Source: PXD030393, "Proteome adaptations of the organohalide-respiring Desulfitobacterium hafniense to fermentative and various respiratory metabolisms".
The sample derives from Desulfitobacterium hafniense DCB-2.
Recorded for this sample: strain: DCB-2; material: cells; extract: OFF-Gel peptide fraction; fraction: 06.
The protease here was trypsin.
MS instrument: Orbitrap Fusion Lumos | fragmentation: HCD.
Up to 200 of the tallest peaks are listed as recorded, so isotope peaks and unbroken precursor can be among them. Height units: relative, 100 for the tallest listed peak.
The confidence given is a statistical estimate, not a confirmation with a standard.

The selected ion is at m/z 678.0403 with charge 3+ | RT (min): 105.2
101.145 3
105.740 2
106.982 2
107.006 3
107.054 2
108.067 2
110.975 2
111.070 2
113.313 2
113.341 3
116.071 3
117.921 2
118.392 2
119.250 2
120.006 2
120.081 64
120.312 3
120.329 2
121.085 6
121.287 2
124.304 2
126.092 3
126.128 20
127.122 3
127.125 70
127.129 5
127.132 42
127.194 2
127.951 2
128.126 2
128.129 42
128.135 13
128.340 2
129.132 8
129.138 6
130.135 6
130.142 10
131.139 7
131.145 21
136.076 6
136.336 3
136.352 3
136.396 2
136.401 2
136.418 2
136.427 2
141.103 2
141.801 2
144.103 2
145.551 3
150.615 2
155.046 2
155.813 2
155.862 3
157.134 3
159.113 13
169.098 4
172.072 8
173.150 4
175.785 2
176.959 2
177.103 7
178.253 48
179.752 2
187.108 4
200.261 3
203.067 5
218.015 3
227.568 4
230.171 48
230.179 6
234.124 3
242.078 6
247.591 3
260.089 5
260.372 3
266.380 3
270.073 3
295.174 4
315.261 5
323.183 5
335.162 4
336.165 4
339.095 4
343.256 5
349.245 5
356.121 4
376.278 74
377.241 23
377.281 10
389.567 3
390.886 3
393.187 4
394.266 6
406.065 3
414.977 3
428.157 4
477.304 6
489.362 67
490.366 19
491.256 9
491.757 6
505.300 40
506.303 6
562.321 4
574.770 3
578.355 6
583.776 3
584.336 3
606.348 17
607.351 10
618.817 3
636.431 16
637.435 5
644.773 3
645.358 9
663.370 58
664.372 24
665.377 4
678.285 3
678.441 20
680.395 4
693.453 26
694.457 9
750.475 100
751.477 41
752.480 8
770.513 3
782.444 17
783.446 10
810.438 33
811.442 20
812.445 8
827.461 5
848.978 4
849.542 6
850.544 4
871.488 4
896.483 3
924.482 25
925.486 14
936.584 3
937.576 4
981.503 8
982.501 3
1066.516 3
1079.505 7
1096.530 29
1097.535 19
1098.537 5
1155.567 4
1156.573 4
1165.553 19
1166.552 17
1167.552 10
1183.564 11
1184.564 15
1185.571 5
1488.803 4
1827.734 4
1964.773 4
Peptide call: [TMT6plex]-FQTGFNGDSVGGFLK[TMT6plex]
Certainty: 99%
PTMs: a TMT 6/10/11-plex tag on the N-terminus and a TMT 6/10/11-plex tag on K15
Calculated mass: 2031.0831 Da
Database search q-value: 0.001
From protein: DoxX family protein (Dhaf_1362, B8G2A0)
Protein positions: 29-43
Taxon: Desulfitobacterium hafniense
Peak labels: 120.081: imm. F, 121.085: imm. F M+1, 126.128: reporter, 127.122: reporter, 127.125: reporter, 127.129: reporter, 127.132: reporter, 128.126: reporter, 128.129: reporter, 128.135: reporter, 129.132: reporter, 129.138: reporter, 130.135: reporter, 130.142: reporter, 131.139: reporter, 131.145: reporter, 159.113: int. SV-CO, 169.098: int. SV-H2O, 172.072: int. NG, 187.108: int. SV, 203.067: int. DS, 230.171: intact tag, 242.078: int. GDS-H2O, 260.089: int. GDS, 349.245: a1, 376.278: y1, 377.241: b1, 377.281: y1 M+1, 477.304: a2, 489.362: y2, 490.366: y2 M+1, 505.300: b2, 506.303: b2 M+1, 578.355: a3, 606.348: b3, 607.351: b3 M+1, 636.431: y3, 637.435: y3 M+1, 645.358: b4-H2O, 663.370: b4, 664.372: b4 M+1, 665.377: b4 M+2, 693.453: y4, 694.457: y4 M+1, 750.475: y5, 751.477: y5 M+1, 752.480: y5 M+2, 782.444: a5, 783.446: a5 M+1, 810.438: b5, 811.442: b5 M+1, 812.445: b5 M+2, 849.542: y6, 850.544: y6 M+1, 896.483: a6, 924.482: b6, 925.486: b6 M+1, 936.584: y7, 981.503: b7, 982.501: b7 M+1, 1079.505: b8-NH3, 1096.530: b8, 1097.535: b8 M+1, 1098.537: b8 M+2, 1155.567: a9, 1156.573: a9 M+1, 1165.553: b9-H2O, 1166.552: b9-H2O M+1, 1167.552: b9-H2O M+2, 1183.564: b9, 1184.564: b9 M+1, 1185.571: b9 M+2